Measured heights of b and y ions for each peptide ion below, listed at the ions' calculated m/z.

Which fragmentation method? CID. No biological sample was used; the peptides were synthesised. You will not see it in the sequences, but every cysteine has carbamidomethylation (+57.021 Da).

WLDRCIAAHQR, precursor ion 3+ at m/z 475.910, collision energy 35
220.622 14 y3^2
256.140 14 y4^2
291.659 11 y5^2
300.171 7 b2
303.178 18 y2
366.168 7 b5^2
415.198 4 b3
422.710 18 b6^2
440.236 46 y3
458.229 36 b7^2
493.747 7 b8^2
506.267 36 y8^2
511.274 68 y4
562.277 21 b9^2
563.780 100 y9^2
582.311 57 y5
620.322 61 y10^2
626.306 14 b10^2
731.329 11 b5
844.413 7 b6
915.451 7 b7
986.488 11 b8

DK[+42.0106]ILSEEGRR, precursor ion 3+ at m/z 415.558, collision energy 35
194.624 1 y3^2
259.146 2 y4^2
286.140 18 b2
323.667 1 y5^2
367.183 12 y6^2
399.224 8 b3
423.725 38 y7^2
480.267 100 y8^2

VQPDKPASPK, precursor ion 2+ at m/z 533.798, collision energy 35
228.134 26 b2
244.166 2 y2
420.235 54 y8^2
484.264 2 y9^2
499.287 3 y5
627.382 5 y6
823.431 2 b8
839.462 100 y8

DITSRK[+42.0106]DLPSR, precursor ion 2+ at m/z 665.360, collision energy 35
359.204 8 y3
472.288 100 y4
500.780 3 y8^2
534.788 2 b9^2
551.304 4 y9^2
573.299 2 b5
587.315 3 y5
607.846 68 y10^2
743.405 8 b6
757.420 4 y6
858.432 94 b7
971.516 10 b8
1155.600 3 b10

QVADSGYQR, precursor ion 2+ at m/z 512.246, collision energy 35
175.119 58 y1
228.134 15 b2
262.135 8 y4^2
299.171 15 b3
303.178 64 y2
305.651 4 y5^2
363.164 15 y6^2
398.683 53 y7^2
414.198 21 b4
448.217 32 y8^2
466.241 42 y3
501.230 91 b5
523.262 85 y4
558.252 13 b6
610.294 100 y5
721.315 8 b7
725.321 51 y6
796.358 42 y7
849.374 11 b8
895.427 4 y8

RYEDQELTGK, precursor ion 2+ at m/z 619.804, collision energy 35
204.134 15 y2
274.158 2 y5^2
305.182 33 y3
320.172 3 b2
338.187 1 y6^2
346.654 1 b5^2
411.175 4 b6^2
418.266 25 y4
449.214 11 b3
467.717 14 b7^2
518.241 32 b8^2
547.309 29 y5
564.241 100 b4
675.367 51 y6
692.300 42 b5
790.394 11 y7
821.342 55 b6
919.437 3 y8
934.427 46 b7
1035.474 27 b8
1082.500 5 y9
1092.496 18 b9

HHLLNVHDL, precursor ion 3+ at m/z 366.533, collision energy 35
132.102 16 y1
138.066 2 b2^2
194.608 7 b3^2
242.132 3 y4^2
247.129 15 y2
251.150 34 b4^2
275.125 44 b2
299.153 9 y5^2
308.172 32 b5^2
355.695 11 y6^2
357.706 77 b6^2
384.188 14 y3
388.209 70 b3
412.237 14 y7^2
426.235 23 b7^2
483.256 48 y4
483.749 80 b8^2
501.293 14 b4
597.299 100 y5
615.336 2 b5
710.383 4 y6
714.405 6 b6

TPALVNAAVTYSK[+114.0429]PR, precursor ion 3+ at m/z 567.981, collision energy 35
175.119 2 y1
199.108 4 b2
257.658 1 y3^2
270.145 6 b3
272.172 45 y2
301.174 6 y4^2
383.229 34 b4
433.230 34 y6^2
482.297 14 b5
514.310 34 y3
518.283 3 y8^2
553.801 7 y9^2
596.340 7 b6
601.342 100 y4
610.823 7 y10^2
660.357 24 y11^2
667.377 14 b7
715.886 6 b13^2
716.899 10 y12^2
738.414 43 b8
752.418 16 y13^2
764.405 53 y5
800.944 1 y14^2
837.483 37 b9
865.453 47 y6
938.531 11 b10
964.521 8 y7
1101.594 2 b11

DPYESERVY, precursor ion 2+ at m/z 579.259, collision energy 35
182.081 15 y1
213.087 6 b2
281.150 7 y2
376.150 25 b3
391.688 1 y6^2
437.251 12 y3
439.188 38 b7^2
473.219 26 y7^2
488.722 33 b8^2
505.193 42 b4
521.746 18 y8^2
566.293 15 y4
592.225 6 b5
653.325 100 y5
721.268 4 b6
782.368 48 y6
877.369 18 b7
945.431 21 y7
976.437 41 b8

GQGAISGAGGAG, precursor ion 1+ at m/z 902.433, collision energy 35
314.146 2 b4
389.178 3 y6
427.230 2 b5
476.210 47 y7
514.262 15 b6
571.283 8 b7
589.294 17 y8
642.321 38 b8
660.331 5 y9
699.342 23 b9
717.353 20 y10
756.363 25 b10
827.401 100 b11

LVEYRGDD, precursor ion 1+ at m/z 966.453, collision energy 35
342.202 2 b3
462.194 2 y4
625.258 50 y5
661.367 14 b5
718.388 4 b6
754.300 3 y6
833.415 100 b7
853.369 3 y7

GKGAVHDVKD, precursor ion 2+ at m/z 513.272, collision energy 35
186.124 13 b2
262.140 16 y2
314.182 3 b4
356.685 2 y6^2
361.208 70 y3
382.706 7 b8^2
413.251 8 b5
420.714 13 y8^2
446.754 81 b9^2
476.235 11 y4
484.762 5 y9^2
550.310 12 b6
613.294 23 y5
665.337 100 b7
712.362 15 y6
764.405 52 b8
783.400 4 y7
840.421 38 y8

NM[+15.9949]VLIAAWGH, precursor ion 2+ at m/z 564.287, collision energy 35
213.098 8 y2
262.086 51 b2
361.154 51 b3
384.214 1 y7^2
399.178 53 y3
433.748 3 y8^2
470.215 38 y4
474.238 49 b4
507.266 12 y9^2
541.252 100 y5
587.322 23 b5
654.336 72 y6
658.359 17 b6
729.396 13 b7
767.420 92 y7
866.488 86 y8
915.476 9 b8
972.497 2 b9
1013.524 1 y9